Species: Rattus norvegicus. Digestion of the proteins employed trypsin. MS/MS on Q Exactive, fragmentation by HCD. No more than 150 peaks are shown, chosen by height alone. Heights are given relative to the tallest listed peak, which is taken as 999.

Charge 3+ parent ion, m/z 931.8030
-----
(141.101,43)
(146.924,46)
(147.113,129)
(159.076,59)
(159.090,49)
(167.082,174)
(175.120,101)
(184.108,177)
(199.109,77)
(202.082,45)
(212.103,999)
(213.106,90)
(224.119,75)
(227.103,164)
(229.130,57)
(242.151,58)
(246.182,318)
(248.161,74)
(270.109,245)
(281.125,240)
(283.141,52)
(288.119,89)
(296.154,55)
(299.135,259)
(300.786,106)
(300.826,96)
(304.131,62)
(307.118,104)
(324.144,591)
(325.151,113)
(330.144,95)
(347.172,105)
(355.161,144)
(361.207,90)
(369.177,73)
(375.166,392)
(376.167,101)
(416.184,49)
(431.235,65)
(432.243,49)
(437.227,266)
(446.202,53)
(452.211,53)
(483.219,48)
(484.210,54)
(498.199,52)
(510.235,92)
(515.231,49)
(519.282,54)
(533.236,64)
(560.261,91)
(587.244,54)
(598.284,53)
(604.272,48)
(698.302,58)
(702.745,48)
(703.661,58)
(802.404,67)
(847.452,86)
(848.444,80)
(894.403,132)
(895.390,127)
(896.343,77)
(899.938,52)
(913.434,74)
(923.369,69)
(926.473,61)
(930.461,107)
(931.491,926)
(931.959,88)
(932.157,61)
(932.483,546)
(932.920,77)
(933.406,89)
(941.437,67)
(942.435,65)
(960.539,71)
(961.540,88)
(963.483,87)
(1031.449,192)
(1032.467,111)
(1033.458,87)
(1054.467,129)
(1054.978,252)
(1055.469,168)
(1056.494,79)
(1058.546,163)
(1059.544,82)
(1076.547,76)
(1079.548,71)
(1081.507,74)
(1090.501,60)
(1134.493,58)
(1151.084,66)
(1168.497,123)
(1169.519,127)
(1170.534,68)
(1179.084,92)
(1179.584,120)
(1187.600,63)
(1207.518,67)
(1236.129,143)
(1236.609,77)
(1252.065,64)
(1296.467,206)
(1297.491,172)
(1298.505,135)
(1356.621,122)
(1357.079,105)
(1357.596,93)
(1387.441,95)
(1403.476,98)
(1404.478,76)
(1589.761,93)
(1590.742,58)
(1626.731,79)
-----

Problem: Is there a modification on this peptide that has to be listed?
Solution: No, nothing to report.

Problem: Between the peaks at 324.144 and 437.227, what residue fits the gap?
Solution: The observed gap, 113.083, agrees with the residue mass of leucine or isoleucine (L/I), 113.084.

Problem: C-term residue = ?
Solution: Arginine, symbol R.

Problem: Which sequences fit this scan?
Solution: WHLAQQQAIQTTEAEKQELEQQR - 99%

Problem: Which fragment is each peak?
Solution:
m/z 159.090: immonium W
m/z 175.120: y1
m/z 296.154: a2
m/z 324.144: b2
m/z 325.151: b2 iso1
m/z 431.235: y3
m/z 437.227: b3
m/z 802.404: y6
m/z 913.434: y7-NH3
m/z 963.483: b8
m/z 1058.546: y8
m/z 1059.544: y8 iso1
m/z 1076.547: b9
m/z 1079.548: y18++
m/z 1179.084: y20++
m/z 1179.584: y20++ iso1
m/z 1187.600: y9
m/z 1589.761: y13

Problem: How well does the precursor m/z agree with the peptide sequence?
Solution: The error is +1.1 ppm relative to the theoretical m/z of 931.8020.